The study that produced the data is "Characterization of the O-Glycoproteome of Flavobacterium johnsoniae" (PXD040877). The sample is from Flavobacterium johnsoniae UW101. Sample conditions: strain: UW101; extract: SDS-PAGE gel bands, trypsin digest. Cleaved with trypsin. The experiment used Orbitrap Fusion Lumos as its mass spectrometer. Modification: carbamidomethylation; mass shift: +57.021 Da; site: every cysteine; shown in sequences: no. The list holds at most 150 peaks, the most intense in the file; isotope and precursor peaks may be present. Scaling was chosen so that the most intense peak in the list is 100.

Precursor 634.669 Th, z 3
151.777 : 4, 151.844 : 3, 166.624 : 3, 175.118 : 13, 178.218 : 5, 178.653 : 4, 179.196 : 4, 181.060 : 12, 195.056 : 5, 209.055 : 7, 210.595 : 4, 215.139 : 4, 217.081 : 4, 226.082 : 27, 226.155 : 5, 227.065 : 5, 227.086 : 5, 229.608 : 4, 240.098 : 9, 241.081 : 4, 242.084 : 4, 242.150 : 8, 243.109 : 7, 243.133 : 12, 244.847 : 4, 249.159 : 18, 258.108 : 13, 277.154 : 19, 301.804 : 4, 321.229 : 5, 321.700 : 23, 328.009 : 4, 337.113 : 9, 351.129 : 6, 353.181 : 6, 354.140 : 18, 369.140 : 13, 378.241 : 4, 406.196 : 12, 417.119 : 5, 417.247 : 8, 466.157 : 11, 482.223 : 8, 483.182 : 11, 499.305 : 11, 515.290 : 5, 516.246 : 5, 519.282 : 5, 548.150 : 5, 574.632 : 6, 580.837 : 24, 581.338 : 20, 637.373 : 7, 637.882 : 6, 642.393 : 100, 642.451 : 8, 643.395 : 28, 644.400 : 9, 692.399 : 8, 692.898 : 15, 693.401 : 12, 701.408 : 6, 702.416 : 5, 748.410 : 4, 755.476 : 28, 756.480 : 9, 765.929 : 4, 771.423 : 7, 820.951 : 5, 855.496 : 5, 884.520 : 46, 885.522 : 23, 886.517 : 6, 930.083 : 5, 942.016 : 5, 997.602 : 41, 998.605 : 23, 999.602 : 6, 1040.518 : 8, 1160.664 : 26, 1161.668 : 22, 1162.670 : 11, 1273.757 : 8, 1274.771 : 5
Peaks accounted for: 175.118: y1, 215.139: int(LE-CO), 226.082: b2-H2O, 226.155: int(PK), 227.065: b2-NH3, 227.086: b2-H2O isotope, 240.098: int(QE-H2O), 242.150: int(QL), 243.109: int(NQ), 243.133: int(LE), 249.159: int(LY-CO), 258.108: int(QE), 277.154: int(LY), 321.700: y5 2+, 354.140: b3-H2O, 378.241: y6 2+, 406.196: int(YLE), 417.247: y3, 483.182: b4-H2O, 499.305: y8 2+, 519.282: int(LYLE), 580.837: y9 2+, 581.338: y9 2+ isotope, 637.373: y10 2+, 642.393: y5, 643.395: y5 isotope, 644.400: y5 2nd isotope, 692.399: y11-H2O 2+, 692.898: y11-NH3 2+, 693.401: y11-NH3 2+ isotope, 701.408: y11 2+, 755.476: y6, 756.480: y6 isotope, 765.929: y12 2+, 820.951: y13-H2O 2+, 884.520: y7, 885.522: y7 isotope, 886.517: y7 2nd isotope, 997.602: y8, 998.605: y8 isotope, 999.602: y8 2nd isotope, 1160.664: y9, 1161.668: y9 isotope, 1162.670: y9 2nd isotope, 1273.757: y10, 1274.771: y10 isotope
Proposed peptide: ENQEQLYLEIPKLER 99%
PTMs: none
Molecular formula: C84H136N22O28
Theoretical neutral mass: 1900.9894 Da
Intensity explained: 77%
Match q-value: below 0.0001
From protein: Cyclic nucleotide-binding protein (Fjoh_1740, A5FJ47)
Location: 108-122
Precursor neutral mass: 1900.985 Da
Residues whose order the peaks leave open: E1-Q3, P11-K12, L13-E14